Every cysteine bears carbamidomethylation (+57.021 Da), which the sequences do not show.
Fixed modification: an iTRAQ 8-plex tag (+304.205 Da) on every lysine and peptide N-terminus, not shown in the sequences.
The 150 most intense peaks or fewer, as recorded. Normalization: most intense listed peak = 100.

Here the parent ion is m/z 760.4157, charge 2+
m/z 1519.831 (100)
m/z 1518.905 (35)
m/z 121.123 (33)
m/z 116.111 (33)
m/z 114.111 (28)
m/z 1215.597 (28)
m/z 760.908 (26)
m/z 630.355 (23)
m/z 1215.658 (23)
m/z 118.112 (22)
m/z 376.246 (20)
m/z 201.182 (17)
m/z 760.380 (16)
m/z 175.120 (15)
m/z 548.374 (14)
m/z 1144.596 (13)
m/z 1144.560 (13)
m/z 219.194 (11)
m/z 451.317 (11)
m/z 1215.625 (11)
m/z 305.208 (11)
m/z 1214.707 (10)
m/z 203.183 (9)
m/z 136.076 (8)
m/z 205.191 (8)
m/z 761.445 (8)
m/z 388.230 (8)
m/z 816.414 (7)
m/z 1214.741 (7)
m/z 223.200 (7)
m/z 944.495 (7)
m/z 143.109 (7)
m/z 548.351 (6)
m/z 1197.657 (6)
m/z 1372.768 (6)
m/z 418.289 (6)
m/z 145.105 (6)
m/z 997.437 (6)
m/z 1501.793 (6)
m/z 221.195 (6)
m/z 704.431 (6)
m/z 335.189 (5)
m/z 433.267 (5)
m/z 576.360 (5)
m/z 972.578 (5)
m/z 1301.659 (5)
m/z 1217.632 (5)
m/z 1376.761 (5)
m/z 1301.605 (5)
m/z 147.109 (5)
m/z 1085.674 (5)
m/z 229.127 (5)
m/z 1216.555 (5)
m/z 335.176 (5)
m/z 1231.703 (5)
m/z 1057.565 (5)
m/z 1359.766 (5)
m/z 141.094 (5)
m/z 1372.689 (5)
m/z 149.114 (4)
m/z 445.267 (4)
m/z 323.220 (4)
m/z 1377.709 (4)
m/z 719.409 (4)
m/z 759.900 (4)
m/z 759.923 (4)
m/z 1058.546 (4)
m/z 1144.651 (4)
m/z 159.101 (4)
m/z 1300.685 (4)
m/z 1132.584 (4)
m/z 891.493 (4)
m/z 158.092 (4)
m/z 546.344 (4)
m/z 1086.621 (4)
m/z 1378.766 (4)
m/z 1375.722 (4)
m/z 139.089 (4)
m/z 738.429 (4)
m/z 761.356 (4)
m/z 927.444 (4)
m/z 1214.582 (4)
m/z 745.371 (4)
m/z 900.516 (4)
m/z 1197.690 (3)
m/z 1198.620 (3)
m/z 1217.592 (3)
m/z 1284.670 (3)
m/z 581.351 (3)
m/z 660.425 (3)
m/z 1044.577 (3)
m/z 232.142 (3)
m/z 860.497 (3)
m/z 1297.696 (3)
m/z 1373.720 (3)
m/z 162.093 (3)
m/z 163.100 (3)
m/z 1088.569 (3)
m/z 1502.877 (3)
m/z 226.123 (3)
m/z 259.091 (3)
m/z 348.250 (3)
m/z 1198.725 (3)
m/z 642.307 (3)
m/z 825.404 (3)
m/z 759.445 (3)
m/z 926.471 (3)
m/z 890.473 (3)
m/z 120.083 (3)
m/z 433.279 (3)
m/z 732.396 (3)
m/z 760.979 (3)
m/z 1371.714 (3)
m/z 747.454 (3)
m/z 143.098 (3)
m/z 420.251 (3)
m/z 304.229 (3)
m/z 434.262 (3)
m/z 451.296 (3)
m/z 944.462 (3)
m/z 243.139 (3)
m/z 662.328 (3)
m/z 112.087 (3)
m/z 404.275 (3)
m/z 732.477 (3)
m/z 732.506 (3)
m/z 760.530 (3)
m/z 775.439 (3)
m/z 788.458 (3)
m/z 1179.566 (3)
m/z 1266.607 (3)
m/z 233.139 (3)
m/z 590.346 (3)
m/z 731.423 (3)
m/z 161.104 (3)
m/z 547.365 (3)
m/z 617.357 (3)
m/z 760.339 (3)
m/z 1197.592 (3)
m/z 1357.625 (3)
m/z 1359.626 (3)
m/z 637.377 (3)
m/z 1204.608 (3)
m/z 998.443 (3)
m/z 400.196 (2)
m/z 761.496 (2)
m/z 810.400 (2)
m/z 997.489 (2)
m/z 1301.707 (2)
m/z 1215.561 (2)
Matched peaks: 175.12 y1 +R; 388.23 y4 +AAA; 630.36 y6 +LE; 745.37 y7 +D; 816.41 y8 +A; 944.50 y9 +Q; 1057.57 y10 +L; 1144.60 y11 +S; 376.25 b1 +A; 576.36 b3 +SL; 704.43 b4 +Q; 890.47 b6 +AD; 158.09 y1-17; 229.13 y2-17; 400.20 y8-17^2; 926.47 y9-18; 927.44 y9-17; 445.27 b2-18; 348.25 a1; 548.37 a3; 1519.83 precursor; 112.09 R-17 immonium; 114.11 reporter; 116.11 reporter; 118.11 reporter; 121.12 reporter
Plausible peptides: {"ASLQADLEAAAR": "99%"}
Elemental formula: C57[13C]7H110N19[15N]O22 | Precursor error: -9.2 ppm | Intensity explained: 36% | Bond coverage: 8 of 11 | From protein: SH3 domain-containing protein (EVPL, A0ABI8AH94) | Position in protein: 991-1002

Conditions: The sample derives from Felis catus. Experimental condition: time: 7 days post-infection. The sample was digested using trypsin. The peptides were measured on TripleTOF 5600.